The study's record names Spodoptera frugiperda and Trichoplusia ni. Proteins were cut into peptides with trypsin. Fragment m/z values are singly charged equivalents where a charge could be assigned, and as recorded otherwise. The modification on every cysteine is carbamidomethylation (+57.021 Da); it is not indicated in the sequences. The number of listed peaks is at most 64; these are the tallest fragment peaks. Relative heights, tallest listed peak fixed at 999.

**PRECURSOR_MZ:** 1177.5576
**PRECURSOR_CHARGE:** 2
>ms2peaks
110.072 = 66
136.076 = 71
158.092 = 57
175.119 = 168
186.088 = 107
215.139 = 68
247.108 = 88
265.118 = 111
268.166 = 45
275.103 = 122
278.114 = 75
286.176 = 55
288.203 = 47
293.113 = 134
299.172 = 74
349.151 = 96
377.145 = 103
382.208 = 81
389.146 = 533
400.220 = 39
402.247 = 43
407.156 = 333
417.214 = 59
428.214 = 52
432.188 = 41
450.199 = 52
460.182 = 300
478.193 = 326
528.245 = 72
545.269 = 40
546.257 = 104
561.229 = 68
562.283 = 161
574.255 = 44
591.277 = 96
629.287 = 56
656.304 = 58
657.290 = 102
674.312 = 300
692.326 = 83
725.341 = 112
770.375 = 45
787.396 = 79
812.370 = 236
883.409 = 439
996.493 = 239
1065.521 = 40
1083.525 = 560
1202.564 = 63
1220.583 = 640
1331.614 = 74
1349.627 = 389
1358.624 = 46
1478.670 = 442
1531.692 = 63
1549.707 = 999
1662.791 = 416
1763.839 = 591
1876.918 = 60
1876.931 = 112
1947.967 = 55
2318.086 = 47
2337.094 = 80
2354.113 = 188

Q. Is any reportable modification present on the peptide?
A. No, none.

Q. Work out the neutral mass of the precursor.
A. Subtract 1.00728 from the m/z and multiply the result by 2: 2353.101 Da.

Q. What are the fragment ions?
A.
175.12,y1+ +R
288.20,y2+ +I
402.25,y3+ +N
725.34,y5+ +YC
812.37,y6+ +S
883.41,y7+ +A
996.49,y8+ +I
1083.53,y9+ +S
1220.58,y10+ +H
1349.63,y11+ +E
1478.67,y12+ +E
1549.71,y13+ +A
1662.79,y14+ +I
1763.84,y15+ +T
1876.92,y16+ +L
1947.97,y17+ +A
293.11,b2+ +EY
407.16,b3+ +N
478.19,b4+ +A
591.28,b5+ +L
692.33,b6+ +T
1358.62,b12+
158.09,y1-NH3+
1065.52,y9-H2O+
1202.56,y10-H2O+
1331.61,y11-H2O+
1531.69,y13-H2O+
275.10,b2-H2O+
389.15,b3-H2O+
460.18,b4-H2O+
574.26,b5-NH3+
674.31,b6-H2O+
787.40,b7-H2O+
265.12,a2+
450.20,a4+
2354.11,parent+
186.09,int(NA)
215.14,int(LT)
268.17,int(ALT-H2O)
278.11,int(YN)
286.18,int(ALT)
299.17,int(NAL)
349.15,int(YNA)
400.22,int(NALT)
110.07,immonium H
136.08,immonium Y

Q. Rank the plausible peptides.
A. {"EYNALTIAEEHSIASYCNIR": 0.99}

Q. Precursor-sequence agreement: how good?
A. The mass error is -0.1 ppm, as the calculated m/z is 1177.5577.

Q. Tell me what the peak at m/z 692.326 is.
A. The peak at m/z 692.326 is b6+: the first 6 residues (EYNALT), charge 1+.

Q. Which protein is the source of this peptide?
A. Exosome RNA helicase MTR4 (LOC126911517, A0A2H1V9T2, Spodoptera frugiperda), residues 597 to 616.

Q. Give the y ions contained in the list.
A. y1, y2, y3, y5, y6, y7, y8, y9, y10, y11, y12, y13, y14, y15, y16 and y17.